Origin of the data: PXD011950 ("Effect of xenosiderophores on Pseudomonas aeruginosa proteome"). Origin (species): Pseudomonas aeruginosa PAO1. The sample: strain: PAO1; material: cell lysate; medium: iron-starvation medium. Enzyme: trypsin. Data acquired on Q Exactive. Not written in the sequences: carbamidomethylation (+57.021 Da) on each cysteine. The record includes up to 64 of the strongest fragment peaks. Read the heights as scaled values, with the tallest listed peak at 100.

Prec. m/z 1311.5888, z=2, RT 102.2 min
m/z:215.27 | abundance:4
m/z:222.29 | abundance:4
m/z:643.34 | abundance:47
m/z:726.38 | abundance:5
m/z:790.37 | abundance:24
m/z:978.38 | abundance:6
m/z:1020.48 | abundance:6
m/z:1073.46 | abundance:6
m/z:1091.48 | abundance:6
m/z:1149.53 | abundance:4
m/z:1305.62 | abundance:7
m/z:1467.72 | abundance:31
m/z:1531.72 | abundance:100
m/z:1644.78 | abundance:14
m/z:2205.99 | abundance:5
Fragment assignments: 643.34: y6; 790.37: y7; 1020.48: y9; 1149.53: y10; 1305.62: y12; 1531.72: y14; 1644.78: y15; 2205.99: y20; 978.38: b9; 1091.48: b10; 726.38: y7-CH4SO; 1467.72: y14-CH4SO; 1073.46: b10-H2O
First choice: TTDVTGNCELPEGVEMVM(ox)PGDNIK, 0.90
Matched intensity: 97% | Measured neutral mass: 2621.163 Da | Residues the ladder does not order: T1-V4, T5-E9, P11-E12, G13-V14, M16-V17, P19-K24